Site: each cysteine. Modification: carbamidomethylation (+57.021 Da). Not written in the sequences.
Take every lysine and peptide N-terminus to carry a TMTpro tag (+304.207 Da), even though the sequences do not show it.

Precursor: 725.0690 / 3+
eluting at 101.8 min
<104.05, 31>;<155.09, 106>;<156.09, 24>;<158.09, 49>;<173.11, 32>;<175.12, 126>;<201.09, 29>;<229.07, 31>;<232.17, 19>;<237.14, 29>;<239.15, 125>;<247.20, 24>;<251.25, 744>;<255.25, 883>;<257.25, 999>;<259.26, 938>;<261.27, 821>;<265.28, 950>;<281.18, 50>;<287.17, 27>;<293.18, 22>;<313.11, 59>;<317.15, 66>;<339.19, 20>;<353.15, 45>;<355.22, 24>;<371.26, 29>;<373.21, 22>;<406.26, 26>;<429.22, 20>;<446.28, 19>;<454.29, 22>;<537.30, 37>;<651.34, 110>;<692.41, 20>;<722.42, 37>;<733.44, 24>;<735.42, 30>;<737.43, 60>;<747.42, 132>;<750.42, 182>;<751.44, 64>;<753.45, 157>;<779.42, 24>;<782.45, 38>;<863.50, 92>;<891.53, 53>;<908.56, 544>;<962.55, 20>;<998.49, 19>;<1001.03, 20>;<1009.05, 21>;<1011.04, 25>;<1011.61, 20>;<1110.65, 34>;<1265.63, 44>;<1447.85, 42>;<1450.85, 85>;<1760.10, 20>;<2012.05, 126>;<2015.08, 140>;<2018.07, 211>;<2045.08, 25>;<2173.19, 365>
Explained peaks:
ion	m/z
y1 +R	175.12
y5	908.56
b1 +T	406.26
b2 +M	537.30
b3 +N	651.34
b4 +V	750.42
b5 +L	863.50
b9	1265.63
y1-NH3	158.09
y5-NH3	891.53
y5-NH3++	446.28
a4	722.42
precursor	2173.19
imm M	104.05
Match: TMNVLAESDPGFKR
Confidence: 90%
Modified residues: only the fixed ones
Chemical formula: C83[13C]14H159N21[15N]4O28S
Calculated mass: 2172.1858 Da
Mass error: -0.3 ppm
Explained intensity: 19%
Backbone bonds with an ion: 7 of 13
Neutral mass: 2172.185 Da
Stretches of unproven order: A6-D9, P10-K13

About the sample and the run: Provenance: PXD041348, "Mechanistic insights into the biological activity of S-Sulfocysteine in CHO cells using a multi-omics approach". The analysed material came from Cricetulus griseus. Sample details: run type: fraction series; strain: CHO-K1 GS; material: cells; extract: tryptic peptides, high pH reversed-phase fraction; fraction: fraction 3. Peptides were produced with trypsin as the protease. MS used: timsTOF Pro.